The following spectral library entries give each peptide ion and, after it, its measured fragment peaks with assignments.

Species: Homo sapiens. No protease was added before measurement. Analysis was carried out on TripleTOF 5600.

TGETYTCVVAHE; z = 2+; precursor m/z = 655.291
1. 110.070 34 imm. H
2. 129.105 44
3. 136.077 53 imm. Y
4. 159.075 52 b2
5. 187.070 43
6. 187.079 30
7. 219.148 48
8. 231.154 30
9. 242.115 34
10. 270.101 30 b3-H2O
11. 285.121 97 y2
12. 285.127 51
13. 288.116 44
14. 288.122 44 b3
15. 288.128 29
16. 317.157 31
17. 361.187 26
18. 389.171 42 b4
19. 455.241 35 y4
20. 461.198 27 y8(2+)
21. 481.244 36
22. 487.332 27
23. 524.238 36
24. 533.203 34
25. 533.222 42
26. 657.305 64 y6
27. 657.317 39
28. 673.398 32
29. 711.303 30
30. 711.317 100
31. 758.358 60 y7
32. 758.366 47
33. 758.370 76
34. 758.378 43
35. 894.379 27
36. 909.432 26
37. 921.403 55
38. 921.412 38 y8
39. 921.425 27
40. 936.437 28 b9-H2O
41. 1017.434 29
42. 1022.458 76 y9
43. 1022.467 26
44. 1022.503 51
45. 1037.520 38
46. 1043.495 28
47. 1103.449 50
48. 1105.494 29
49. 1190.551 26 y11-H2O
50. 1233.566 31
51. 1308.636 37
52. 1309.574 64 parent
53. 1309.653 73
54. 1309.690 55
55. 1313.572 49
56. 1451.703 28
57. 1515.640 78
58. 1515.662 76
59. 1650.762 43
60. 1732.795 28
61. 1738.893 27
62. 1789.810 42
63. 1840.805 32
64. 1950.883 32
Est. probability: 0.99

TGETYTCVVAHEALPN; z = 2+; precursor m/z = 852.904
1. 110.076 7
2. 159.078 8 b2
3. 213.089 16 y2-NH3
4. 230.112 100 y2
5. 230.131 13
6. 230.139 7
7. 267.103 6
8. 267.111 6
9. 270.110 6 b3-H2O
10. 271.148 6
11. 288.114 6
12. 288.120 8 b3
13. 288.124 11
14. 320.129 7
15. 338.140 10
16. 371.157 9 b4-H2O
17. 409.183 10 internal AHEA
18. 473.248 6
19. 522.267 7
20. 539.197 7
21. 605.338 9
22. 621.334 7
23. 710.314 6
24. 740.325 10
25. 811.353 8
26. 811.367 7
27. 811.375 6
28. 811.385 6
29. 855.478 6
30. 924.484 11
31. 974.439 7
32. 1025.479 6 b10
33. 1153.577 11 y11
34. 1162.504 9
35. 1162.519 11 b11
36. 1188.584 6
37. 1291.526 10
38. 1291.547 14
39. 1291.564 23 b12
40. 1291.575 9
41. 1291.607 8
42. 1316.632 11 y12
43. 1334.617 6 a13
44. 1362.561 13
45. 1362.576 17
46. 1362.586 14 b13
47. 1362.617 40
48. 1362.634 22
49. 1362.665 23
50. 1362.698 6
51. 1447.651 6
52. 1447.668 12
53. 1447.685 7 a14
54. 1447.705 9
55. 1475.613 20
56. 1475.628 9
57. 1475.655 54
58. 1475.680 83 b14
59. 1475.696 37
60. 1475.712 48
61. 1475.734 33
62. 1475.748 9
63. 1475.758 13
64. 1475.773 8
Est. probability: 0.99

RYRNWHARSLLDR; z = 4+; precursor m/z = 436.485
1. 110.073 6 imm. H
2. 112.090 3 imm. R-NH3
3. 116.071 1
4. 120.082 3
5. 129.107 5
6. 130.070 1
7. 136.078 5 imm. Y
8. 159.095 2 imm. W
9. 175.120 6 y1
10. 222.097 2
11. 257.191 3
12. 267.117 2
13. 290.140 1
14. 290.149 2 y2
15. 320.175 1 b2
16. 337.199 1
17. 401.236 1
18. 403.234 5 y3
19. 421.236 1
20. 430.201 2
21. 430.209 2
22. 430.219 2
23. 432.243 3 parent-NH3(4+)
24. 449.182 1
25. 465.261 1
26. 467.206 1
27. 476.273 1 b3
28. 484.269 2 y8(2+)
29. 516.315 1 y4
30. 522.270 1
31. 523.949 2
32. 541.333 1
33. 545.234 1
34. 545.255 2
35. 562.316 1
36. 573.326 1
37. 586.309 2
38. 603.337 2
39. 603.353 2 y5
40. 603.366 1
41. 637.206 2
42. 721.381 1
43. 759.380 1 b5-NH3
44. 776.407 1 b5
45. 823.432 1
46. 871.925 5
47. 1140.621 1 b8
48. 1211.630 1
49. 1306.706 4
50. 1306.788 3
51. 1307.308 2
52. 1568.830 3 b12
53. 1568.851 2
54. 1573.797 2
55. 1585.823 2
56. 1586.838 3 y12
57. 1683.890 2
58. 1725.901 5
59. 1741.625 1
60. 1741.900 7
61. 1742.945 100 parent
Est. probability: 0.99

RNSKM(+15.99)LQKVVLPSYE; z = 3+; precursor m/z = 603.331
1. 130.056 10
2. 136.077 69 b2(2+)
3. 148.058 19 y1
4. 148.064 14
5. 223.111 11
6. 231.138 11
7. 251.098 12
8. 257.195 22
9. 257.206 11
10. 271.135 22
11. 271.187 9
12. 311.110 9
13. 311.121 48 y2
14. 311.130 39
15. 486.286 13 b4
16. 495.197 16
17. 495.211 31 y4
18. 495.222 13
19. 510.307 10
20. 545.318 12
21. 601.358 11
22. 657.887 14
23. 695.306 10
24. 705.329 10
25. 716.405 18
26. 745.369 12
27. 746.408 10 b6
28. 793.452 17
29. 810.448 17 b7-CH4SO
30. 810.475 12
31. 827.493 15
32. 874.447 10 b7
33. 874.475 14
34. 874.506 11
35. 891.502 15
36. 914.419 11
37. 937.498 9
38. 987.554 10
39. 989.477 13
40. 999.575 11
41. 1073.615 10 a9
42. 1095.619 10
43. 1101.613 16 b9
44. 1200.662 34 b10
45. 1205.641 92
46. 1205.727 30
47. 1313.779 81 b11
48. 1382.836 15
49. 1434.871 15
50. 1479.844 26 b13-H2O
51. 1480.869 12 b13-NH3
52. 1497.848 75 b13
53. 1497.879 51
54. 1497.927 12
55. 1660.919 73 b14
56. 1660.993 16
57. 1806.802 19
58. 1806.886 39
59. 1806.962 42
60. 1807.058 29
61. 1808.026 100
62. 2078.208 10
63. 2517.194 10
64. 2782.535 16
Est. probability: 0.99